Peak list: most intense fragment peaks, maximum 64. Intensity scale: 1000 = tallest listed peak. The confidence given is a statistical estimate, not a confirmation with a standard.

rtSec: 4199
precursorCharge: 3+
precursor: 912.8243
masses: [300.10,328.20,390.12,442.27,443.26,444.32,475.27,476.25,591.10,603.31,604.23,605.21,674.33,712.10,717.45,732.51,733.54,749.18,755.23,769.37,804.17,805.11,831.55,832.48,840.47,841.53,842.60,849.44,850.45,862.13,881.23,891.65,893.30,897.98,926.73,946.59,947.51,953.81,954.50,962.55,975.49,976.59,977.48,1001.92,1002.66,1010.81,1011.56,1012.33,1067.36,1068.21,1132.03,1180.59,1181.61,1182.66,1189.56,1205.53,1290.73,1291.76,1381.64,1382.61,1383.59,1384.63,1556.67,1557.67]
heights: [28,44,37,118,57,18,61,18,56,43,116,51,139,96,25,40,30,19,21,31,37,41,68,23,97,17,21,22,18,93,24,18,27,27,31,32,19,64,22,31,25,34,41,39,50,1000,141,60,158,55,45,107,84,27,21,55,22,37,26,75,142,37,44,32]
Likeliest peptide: C[+125.0477]VFELPAENAK[+229.1629]PHDVEINK[+229.1629]
Estimated probability: 99%
Alternative assignments: none close
Chemical formula: C117[13C]8H196N28[15N]2O36S
Calculated monoisotopic mass: 2735.4358 Da
Explained intensity: 56%
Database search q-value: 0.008
Species: Mus musculus
Measured neutral mass: 2735.451 Da
Order not shown by the fragments: C1-V2, P6-A7, A10-K11, P12-H13, I17-K19
Peaks accounted for: 300.10: a2; 328.20: b2; 475.27: b3; 476.25: b3 13C; 603.31: y3; 604.23: b4; 605.21: b4 13C; 674.33: y14^3; 712.10: y15^3 or b16^3; 717.45: b5; 732.51: y4; 805.11: y10^2; 831.55: y5; 832.48: y5 13C; 862.13: y11^2; 926.73: y12^2; 946.59: y6; 947.51: y6 13C; 1010.81: y14^2; 1067.36: y15^2; 1180.59: y8; 1181.61: y8 13C

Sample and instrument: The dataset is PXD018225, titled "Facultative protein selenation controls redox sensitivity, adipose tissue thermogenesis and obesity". Source organism: Mus musculus. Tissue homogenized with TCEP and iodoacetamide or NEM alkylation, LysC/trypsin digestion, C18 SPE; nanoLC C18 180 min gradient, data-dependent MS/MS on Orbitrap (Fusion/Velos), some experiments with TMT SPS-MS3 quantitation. Peptides were generated by digestion with trypsin. Measured on LTQ Orbitrap Velos (CID). Fragments were measured at unit resolution, so match them within 0.5 m/z.